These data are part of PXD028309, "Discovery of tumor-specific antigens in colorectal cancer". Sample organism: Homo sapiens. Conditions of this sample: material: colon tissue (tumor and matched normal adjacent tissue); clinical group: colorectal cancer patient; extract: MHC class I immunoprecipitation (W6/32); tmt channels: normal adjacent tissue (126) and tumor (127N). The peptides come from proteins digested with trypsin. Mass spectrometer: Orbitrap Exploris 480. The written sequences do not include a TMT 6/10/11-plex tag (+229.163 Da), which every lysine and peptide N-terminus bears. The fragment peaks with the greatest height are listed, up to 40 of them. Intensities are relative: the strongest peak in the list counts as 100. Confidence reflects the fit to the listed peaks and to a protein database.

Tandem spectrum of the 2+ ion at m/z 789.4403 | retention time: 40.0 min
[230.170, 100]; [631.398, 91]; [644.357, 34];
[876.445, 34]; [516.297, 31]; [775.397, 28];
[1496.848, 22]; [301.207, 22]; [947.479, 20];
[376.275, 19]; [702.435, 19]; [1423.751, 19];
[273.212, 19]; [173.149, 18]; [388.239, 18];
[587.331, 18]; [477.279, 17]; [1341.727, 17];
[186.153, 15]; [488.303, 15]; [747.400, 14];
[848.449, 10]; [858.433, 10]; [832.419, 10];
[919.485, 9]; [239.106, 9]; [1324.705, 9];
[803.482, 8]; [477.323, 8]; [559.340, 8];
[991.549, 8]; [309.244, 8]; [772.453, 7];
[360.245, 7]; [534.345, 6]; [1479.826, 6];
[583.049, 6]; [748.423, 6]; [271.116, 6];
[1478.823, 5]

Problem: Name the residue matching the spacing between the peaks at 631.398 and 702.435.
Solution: The two peaks differ by 71.037; this matches alanine (A), residue mass 71.037.

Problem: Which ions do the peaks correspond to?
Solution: y1+ +K 376.275; y2+ +T 477.323; y3+ +G 534.345; y4+ +P 631.398; y5+ +A 702.435; y6+ +T 803.482; y8+ +GM 991.549; b1+ +A 301.207; b2+ +S 388.239; b3+ +Q 516.297; b4+ +A 587.331; b5+ +G 644.357; b6+ +M 775.397; b7+ +T 876.445; b8+ +A 947.479; b7-H2O+ 858.433; a1+ 273.212; a2+ 360.245; a3+ 488.303; a4+ 559.340; a6+ 747.400; a7+ 848.449; a8+ 919.485; cleaved tag 230.170

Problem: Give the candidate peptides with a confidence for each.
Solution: ASQAGMTAPGTK
Probability correct: 0.99
Lower-ranked matches: none

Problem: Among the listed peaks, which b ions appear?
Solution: b1, b2, b3, b4, b5, b6, b7 and b8.

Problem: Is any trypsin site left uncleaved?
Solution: It has none.